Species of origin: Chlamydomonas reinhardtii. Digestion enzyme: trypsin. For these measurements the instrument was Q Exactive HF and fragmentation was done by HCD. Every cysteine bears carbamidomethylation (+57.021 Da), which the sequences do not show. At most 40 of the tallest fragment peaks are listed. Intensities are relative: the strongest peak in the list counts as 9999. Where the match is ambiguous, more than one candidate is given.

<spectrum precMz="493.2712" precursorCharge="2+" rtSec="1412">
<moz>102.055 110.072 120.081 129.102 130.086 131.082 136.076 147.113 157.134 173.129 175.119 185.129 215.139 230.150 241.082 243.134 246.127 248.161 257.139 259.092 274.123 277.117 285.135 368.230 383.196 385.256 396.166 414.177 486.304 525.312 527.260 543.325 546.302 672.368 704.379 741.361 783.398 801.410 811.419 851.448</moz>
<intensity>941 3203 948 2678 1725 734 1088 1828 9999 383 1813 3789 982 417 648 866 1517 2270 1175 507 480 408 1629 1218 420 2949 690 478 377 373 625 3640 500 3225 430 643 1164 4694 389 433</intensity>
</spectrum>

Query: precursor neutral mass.
It is 984.528 Da, since (m/z − 1.00728) × 2 gives that value.

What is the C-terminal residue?
Arginine (R)

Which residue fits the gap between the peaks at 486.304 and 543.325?
The interval measures 57.021 and matches glycine (G), residue mass 57.021.

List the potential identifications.
  ALEEGTPLR: confident, 99%

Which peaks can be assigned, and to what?
175.119 is y(1)+ | 385.256 is y(3)+ | 486.304 is y(4)+ | 543.325 is y(5)+ | 672.368 is y(6)+ | 801.410 is y(7)+ | 185.129 is b(2)+ | 811.419 is b(8)+ | 368.230 is y(3)-NH3+ | 525.312 is y(5)-H2O+ | 783.398 is y(7)-H2O+ | 157.134 is a(2)+ | 215.139 is internal LE-CO | 241.082 is internal EE-H2O | 243.134 is internal LE | 259.092 is internal EE | 102.055 is imm E

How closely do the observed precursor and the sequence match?
Referenced to the computed m/z of 493.2693, the error is +3.9 ppm.

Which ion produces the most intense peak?
The peak at m/z 157.134 is the ion a(2)+, which here means the first 2 residues (AL), charge 1+, minus CO.